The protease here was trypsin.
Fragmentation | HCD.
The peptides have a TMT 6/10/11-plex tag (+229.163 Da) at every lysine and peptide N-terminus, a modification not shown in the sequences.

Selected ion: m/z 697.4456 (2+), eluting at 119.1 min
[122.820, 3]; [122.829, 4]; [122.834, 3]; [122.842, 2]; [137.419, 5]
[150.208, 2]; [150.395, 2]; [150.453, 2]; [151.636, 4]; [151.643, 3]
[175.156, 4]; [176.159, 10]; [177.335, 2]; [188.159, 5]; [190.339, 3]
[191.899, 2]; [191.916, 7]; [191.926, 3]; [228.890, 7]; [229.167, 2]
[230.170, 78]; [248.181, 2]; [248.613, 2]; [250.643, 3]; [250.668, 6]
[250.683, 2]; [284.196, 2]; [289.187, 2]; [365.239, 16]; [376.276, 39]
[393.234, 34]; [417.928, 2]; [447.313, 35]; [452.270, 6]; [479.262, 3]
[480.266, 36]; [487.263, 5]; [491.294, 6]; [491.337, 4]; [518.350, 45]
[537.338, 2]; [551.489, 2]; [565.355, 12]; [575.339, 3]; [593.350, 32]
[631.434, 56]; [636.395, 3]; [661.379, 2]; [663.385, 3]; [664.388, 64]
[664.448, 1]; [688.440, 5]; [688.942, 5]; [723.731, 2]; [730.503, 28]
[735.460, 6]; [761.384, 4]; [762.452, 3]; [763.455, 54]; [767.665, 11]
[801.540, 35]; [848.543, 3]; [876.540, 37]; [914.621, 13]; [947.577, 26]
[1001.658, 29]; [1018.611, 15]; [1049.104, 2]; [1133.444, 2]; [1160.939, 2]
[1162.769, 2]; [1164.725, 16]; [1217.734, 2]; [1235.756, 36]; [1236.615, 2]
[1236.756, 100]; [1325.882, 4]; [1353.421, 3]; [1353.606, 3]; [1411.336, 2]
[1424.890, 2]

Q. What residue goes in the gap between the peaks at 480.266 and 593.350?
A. The gap is 113.084, which matches leucine or isoleucine (L/I), residue mass 113.084.

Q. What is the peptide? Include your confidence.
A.
1. YSLAVLAAK 99%

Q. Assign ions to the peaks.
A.
whole tag	230.17
LAV internal	284.20
a1	365.24
y1	376.28
b1	393.23
y2	447.31
a2	452.27
b2	480.27
y3	518.35
a3	565.36
b3-H2O	575.34
b3	593.35
y4	631.43
a4	636.40
b4	664.39
parent-H2O(2+)	688.44
parent-H2O(2+)+i	688.94
y5	730.50
a5	735.46
b5	763.46
y6	801.54
a6	848.54
b6	876.54
y7	914.62
b7	947.58
y8	1001.66
b8	1018.61

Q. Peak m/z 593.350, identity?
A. mz=593.350; ion=b3; description=the first 3 residues (YSL), charge 1+

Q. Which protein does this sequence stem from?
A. DNA-directed RNA polymerase subunit omega (rpoZ, A0A0E3D3V7), residues 18 to 26.